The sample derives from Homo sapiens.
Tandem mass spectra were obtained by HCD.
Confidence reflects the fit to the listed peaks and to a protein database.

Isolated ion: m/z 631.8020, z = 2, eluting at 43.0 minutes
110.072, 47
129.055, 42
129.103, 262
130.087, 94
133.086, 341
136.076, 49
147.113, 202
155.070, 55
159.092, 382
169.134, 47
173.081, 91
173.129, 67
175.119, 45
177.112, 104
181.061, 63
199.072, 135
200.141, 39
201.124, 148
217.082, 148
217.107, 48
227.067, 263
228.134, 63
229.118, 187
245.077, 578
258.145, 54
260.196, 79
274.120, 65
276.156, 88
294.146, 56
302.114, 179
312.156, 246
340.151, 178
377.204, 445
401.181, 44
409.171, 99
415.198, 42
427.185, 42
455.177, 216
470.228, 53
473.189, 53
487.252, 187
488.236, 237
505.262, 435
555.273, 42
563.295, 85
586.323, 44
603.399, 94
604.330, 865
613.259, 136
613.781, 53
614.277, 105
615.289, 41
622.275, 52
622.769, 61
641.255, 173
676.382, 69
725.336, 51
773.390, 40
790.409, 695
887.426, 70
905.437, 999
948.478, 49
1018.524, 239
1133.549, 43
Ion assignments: {"y1-H2O": 129.103, "y1-NH3": 130.087, "y1": 147.113, "imm. W": 159.092, "internal VQ-CO": 200.141, "internal DI-CO": 201.124, "a2": 217.082, "b2-H2O": 227.067, "internal VQ": 228.134, "internal DI": 229.118, "b2": 245.077, "y2-H2O": 258.145, "internal DW-CO": 274.120, "y2": 276.156, "internal DW": 302.114, "b3-H2O": 340.151, "y3": 377.204, "internal DWV": 401.181, "internal IDW": 415.198, "b4-H2O": 455.177, "b4": 473.189, "y4-H2O": 487.252, "y4-NH3": 488.236, "y4": 505.262, "y5-H2O": 586.323, "y5": 604.330, "b5-H2O": 641.255, "y6-NH3": 773.390, "y6": 790.409, "y7-H2O": 887.426, "y7": 905.437, "y8": 1018.524, "y9": 1133.549}
Candidates:
  EDIDWVQTEK - 0.99
Formula: C55H83N13O21
Monoisotopic mass: 1261.5826 Da
Mass error: +5.4 ppm
Share of listed intensity explained: 75%
Backbone bonds with an ion: 9 of 9
Observed mass: 1261.589 Da